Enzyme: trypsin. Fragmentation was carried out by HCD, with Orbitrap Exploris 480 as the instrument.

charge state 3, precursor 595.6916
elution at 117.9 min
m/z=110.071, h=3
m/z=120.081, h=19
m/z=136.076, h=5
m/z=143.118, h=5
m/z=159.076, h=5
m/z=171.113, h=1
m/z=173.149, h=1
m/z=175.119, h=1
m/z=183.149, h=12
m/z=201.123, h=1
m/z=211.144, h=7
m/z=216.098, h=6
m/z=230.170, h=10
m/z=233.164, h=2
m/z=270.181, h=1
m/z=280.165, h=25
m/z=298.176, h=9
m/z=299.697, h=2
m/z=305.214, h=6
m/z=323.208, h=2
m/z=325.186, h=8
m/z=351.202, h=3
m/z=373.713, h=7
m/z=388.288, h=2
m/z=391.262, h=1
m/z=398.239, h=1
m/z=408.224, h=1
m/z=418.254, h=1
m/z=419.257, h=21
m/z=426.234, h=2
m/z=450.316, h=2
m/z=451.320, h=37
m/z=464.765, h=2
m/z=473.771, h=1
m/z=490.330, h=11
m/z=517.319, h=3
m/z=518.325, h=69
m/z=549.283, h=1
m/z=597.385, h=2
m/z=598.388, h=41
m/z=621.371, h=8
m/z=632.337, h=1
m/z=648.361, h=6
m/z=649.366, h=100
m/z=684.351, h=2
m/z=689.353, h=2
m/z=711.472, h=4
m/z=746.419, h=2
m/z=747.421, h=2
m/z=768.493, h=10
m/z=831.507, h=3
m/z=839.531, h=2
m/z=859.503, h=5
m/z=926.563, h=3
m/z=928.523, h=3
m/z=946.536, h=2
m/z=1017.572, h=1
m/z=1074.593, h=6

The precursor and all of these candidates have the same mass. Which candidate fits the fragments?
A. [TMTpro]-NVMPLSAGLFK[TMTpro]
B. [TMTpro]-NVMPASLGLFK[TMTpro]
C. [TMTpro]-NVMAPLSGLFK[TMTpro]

Answer: A
b and y ions matched: 15 for A, 11 for B and 10 for C.

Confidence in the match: 99%
Marked peaks: y1 451.32; y2 598.39; y2^2 299.70; y3 711.47; y4 768.49; y5 839.53; y6 926.56; b1 419.26; b2 518.33; b3 649.37; b4 746.42; b5 859.50; b6 946.54; b7 1017.57; b8 1074.59; b3-17 632.34; b6-18 928.52; a1 391.26; a2 490.33; a3 621.37; a5 831.51; internal-GL-28 143.12; internal-SA 159.08; internal-GL 171.11; internal-PL-28 183.15; internal-LS 201.12; internal-PL 211.14; internal-SAG 216.10; internal-PLS-18 280.17; internal-PLS 298.18; internal-PLSAG 426.23; F immonium 120.08; tag ion 305.21